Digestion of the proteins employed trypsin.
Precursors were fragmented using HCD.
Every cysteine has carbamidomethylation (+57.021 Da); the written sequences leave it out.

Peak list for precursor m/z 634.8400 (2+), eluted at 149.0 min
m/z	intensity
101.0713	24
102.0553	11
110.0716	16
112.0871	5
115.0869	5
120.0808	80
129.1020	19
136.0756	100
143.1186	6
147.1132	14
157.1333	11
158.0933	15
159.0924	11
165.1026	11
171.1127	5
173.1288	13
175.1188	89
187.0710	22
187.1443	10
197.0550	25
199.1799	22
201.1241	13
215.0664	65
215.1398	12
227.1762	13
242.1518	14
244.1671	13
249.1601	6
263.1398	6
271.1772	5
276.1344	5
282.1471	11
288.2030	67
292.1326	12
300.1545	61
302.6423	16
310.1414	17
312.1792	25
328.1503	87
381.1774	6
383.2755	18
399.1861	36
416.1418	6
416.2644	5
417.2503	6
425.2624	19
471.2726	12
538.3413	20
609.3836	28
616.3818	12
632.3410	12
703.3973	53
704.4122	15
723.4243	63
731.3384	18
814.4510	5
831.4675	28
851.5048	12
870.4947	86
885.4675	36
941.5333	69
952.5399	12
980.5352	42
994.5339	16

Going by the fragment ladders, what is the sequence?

A precursor at m/z 634.8400 with charge 2+ means a neutral mass of 1267.665 Da.

y ions: C-terminus first, starting mass water plus a proton (19.018):
y1 175.1188: +156.1010 = R
y2 312.1792: +137.0604 = H
y3 425.2624: +113.0832 = L/I
y4 538.3413: +113.0789 = L/I
y5 609.3836: +71.0423 = A
y6 723.4243: +114.0407 = N
y7 870.4947: +147.0704 = F
y8 941.5333: +71.0386 = A
End of the y ladder to MH+: 327.14 = a gap, not read here

Reading the b ions from the N-terminus, with a proton (1.007) as the start:
b ion 215.0664: +214.0591 = a gap, not read here
b ion 328.1503: +113.0839 = L/I
b ion 399.1861: +71.0358 = A
b ion 731.3384: +332.1523 = a gap, not read here

That gives [214.0591 Da]LAFNALLHR; these steps do not settle the rest. Any L could be I.

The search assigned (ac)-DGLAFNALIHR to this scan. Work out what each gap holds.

214.0591 Da is (ac)-DG, whose residues add up to 214.059.
Total: 1267.667 Da calculated, 1267.665 Da from the precursor.

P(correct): 0.99
Peak annotations: 110.0716 -> imm H, 112.0871 -> imm R-NH3, 120.0808 -> imm F, 143.1186 -> int. GL-CO, 158.0933 -> y1-NH3, 171.1127 -> int. GL, 175.1188 -> y1, 187.0710 -> a2, 197.0550 -> b2-H2O, 199.1799 -> int. LI-CO, 215.0664 -> b2, 227.1762 -> int. LI, 242.1518 -> int. GLA, 300.1545 -> a3, 310.1414 -> b3-H2O, 312.1792 -> y2, 328.1503 -> b3, 381.1774 -> b4-H2O, 399.1861 -> b4, 425.2624 -> y3, 471.2726 -> y8^2, 538.3413 -> y4, 609.3836 -> y5, 723.4243 -> y6, 731.3384 -> b7, 870.4947 -> y7, 941.5333 -> y8